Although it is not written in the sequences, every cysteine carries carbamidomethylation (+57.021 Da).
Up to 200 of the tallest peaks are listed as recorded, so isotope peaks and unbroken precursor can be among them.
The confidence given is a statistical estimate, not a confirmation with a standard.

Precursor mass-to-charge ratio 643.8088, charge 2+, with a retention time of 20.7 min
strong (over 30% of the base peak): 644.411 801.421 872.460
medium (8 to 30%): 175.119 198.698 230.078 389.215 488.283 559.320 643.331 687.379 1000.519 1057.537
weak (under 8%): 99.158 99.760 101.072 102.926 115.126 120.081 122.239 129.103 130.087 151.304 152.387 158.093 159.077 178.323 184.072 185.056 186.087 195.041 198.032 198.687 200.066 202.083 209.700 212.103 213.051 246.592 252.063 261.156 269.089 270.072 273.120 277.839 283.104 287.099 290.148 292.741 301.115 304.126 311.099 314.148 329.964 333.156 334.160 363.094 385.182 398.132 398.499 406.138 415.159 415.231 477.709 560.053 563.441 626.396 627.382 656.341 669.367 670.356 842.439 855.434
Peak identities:
| m/z | ion |
|---|---|
| 101.07 | Q immonium |
| 158.09 | y1-NH3 |
| 175.12 | y1 |
| 186.09 | internal GQ |
| 202.08 | a2 |
| 213.05 | b2-NH3 |
| 230.08 | b2 |
| 269.09 | b3-H2O |
| 270.07 | b3-NH3 |
| 273.12 | y2-NH3 |
| 287.10 | b3 |
| 290.15 | y2 |
| 301.12 | internal DGQ |
| 314.15 | internal QAN |
| 385.18 | internal ANQA |
| 389.22 | y3 |
| 398.13 | b4-NH3 |
| 415.16 | b4 |
| 488.28 | y4 |
| 559.32 | y5 |
| 669.37 | y6-H2O |
| 670.36 | y6-NH3 |
| 687.38 | y6 |
| 801.42 | y7 |
| 855.43 | y8-NH3 |
| 872.46 | y8 |
| 1000.52 | y9 |
| 1057.54 | y10 |
Possible peptides:
1) NDGQANQAVVDR - very strong
Modifications: none
Formula: C50H83N19O21
Calculated monoisotopic mass: 1285.6011 Da
Intensity explained: 61%
Backbone bonds with an ion: 10 of 11
Neutral mass: 1285.603 Da

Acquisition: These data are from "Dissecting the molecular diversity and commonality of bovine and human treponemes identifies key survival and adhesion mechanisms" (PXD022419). Experimental condition: organism: Treponema phagedenis; material: cell pellet. For digestion, trypsin was used. Measured on Q Exactive.